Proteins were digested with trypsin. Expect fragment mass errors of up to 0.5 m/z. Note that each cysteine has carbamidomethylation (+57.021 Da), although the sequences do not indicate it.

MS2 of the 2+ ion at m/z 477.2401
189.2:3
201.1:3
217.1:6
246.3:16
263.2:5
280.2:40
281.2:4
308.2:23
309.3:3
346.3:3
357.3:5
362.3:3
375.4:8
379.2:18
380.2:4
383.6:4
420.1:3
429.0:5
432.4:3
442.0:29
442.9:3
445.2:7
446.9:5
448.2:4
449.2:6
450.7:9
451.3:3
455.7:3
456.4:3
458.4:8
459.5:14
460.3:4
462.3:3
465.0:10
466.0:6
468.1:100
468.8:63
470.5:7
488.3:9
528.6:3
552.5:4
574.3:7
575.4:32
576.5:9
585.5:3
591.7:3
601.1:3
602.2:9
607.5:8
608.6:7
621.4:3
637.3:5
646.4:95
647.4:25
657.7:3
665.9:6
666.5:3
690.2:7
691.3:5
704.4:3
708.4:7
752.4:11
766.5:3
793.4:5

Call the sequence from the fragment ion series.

A precursor at m/z 477.2401 with charge 2+ means a neutral mass of 952.466 Da.

The y series is read from the C-terminus and starts from water plus a proton (19.018):
y2 246.3: +227.3 = a gap that could be A + R, or K/Q + V, or L/I + N
y3 375.4: +129.1 = E
y4 488.3: +112.9 = L/I
y5 575.4: +87.1 = S
y6 646.4: +71.0 = A
y7 793.4: +147.0 = F
From: last y ion; to: whole peptide (MH+); difference: 160.1 = C(+57.02)

b ladder as read from the N-terminus, with a proton (1.007) as the base:
b2 308.2: +307.2 = a gap that could be C(+57.02) + F, or C(+57.02) + M(+15.99)
b3 379.2: +71.0 = A
b(n) 708.4: +329.2 = a stretch of undetermined residues
MH+ less water exceeds the last b ion by 227.1, corresponding to a gap that could be A + R, or K/Q + V, or L/I + N

Together the steps give CFASLE<gap 227.3>, with each open stretch written as its mass. Leu and Ile weigh the same, so both are written L.

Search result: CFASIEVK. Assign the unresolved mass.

The gap of 227.3 is VK, calculated 227.163.
Its calculated mass is 952.469 Da, and the precursor gives 952.466.

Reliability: 99%
Marked peaks:
* 246.3 = y2+
* 280.2 = a2+
* 308.2 = b2+
* 357.3 = y3-H2O+
* 375.4 = y3+
* 379.2 = b3+
* 380.2 = b3+ M+1
* 448.2 = b4-H2O+
* 468.1 = precursor-H2O++
* 488.3 = y4+
* 575.4 = y5+
* 576.5 = y5+ M+1
* 646.4 = y6+
* 647.4 = y6+ M+1
* 708.4 = b6+
* 793.4 = y7+